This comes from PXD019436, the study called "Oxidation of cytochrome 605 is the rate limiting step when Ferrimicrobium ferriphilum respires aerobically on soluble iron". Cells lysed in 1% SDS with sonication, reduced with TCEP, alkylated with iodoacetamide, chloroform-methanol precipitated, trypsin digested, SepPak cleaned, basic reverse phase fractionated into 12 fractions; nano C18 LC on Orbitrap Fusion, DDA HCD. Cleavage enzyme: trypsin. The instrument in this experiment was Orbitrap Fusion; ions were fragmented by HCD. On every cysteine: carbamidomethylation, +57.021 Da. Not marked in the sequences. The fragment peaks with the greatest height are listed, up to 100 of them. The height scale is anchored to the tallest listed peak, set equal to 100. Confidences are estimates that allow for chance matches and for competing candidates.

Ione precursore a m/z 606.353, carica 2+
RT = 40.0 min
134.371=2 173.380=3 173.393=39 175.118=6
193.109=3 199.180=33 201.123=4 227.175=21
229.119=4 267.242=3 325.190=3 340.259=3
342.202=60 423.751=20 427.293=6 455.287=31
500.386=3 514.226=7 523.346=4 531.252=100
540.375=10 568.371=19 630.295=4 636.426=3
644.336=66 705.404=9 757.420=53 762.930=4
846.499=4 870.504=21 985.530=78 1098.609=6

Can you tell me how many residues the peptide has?
Its length is 11 residues.

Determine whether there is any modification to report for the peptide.
No modification to report.

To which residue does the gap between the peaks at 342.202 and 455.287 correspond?
Between the peaks lies a gap of 113.085, matching leucine or isoleucine (L/I), for which the residue mass is 113.084.

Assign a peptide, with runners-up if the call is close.
#1 LLDLLLPSGDR	almost certain

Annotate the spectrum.
531.25 [y5], 985.53 [y9], 644.34 [y6], 342.20 [b3], 757.42 [y7], 199.18 [a2], 455.29 [b4], 870.50 [y8], 227.18 [b2], 568.37 [b5], 540.38 [a5], 514.23 [y5-NH3], 175.12 [y1], 1098.61 [y10], 427.29 [a4], 201.12 [LD-CO internal], 229.12 [LD internal], 340.26 [LLL internal]

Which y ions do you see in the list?
y1, y5, y6, y7, y8, y9 and y10.

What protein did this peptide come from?
HTH-type transcriptional regulator BetI (betI1, A0A0D8FWT8), residues 116 to 126.

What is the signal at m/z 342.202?
m/z 342.202 = b3; the first 3 residues (LLD), charge 1+.

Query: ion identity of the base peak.
m/z 531.252 corresponds to y5, i.e. the last 5 residues (PSGDR), charge 1+.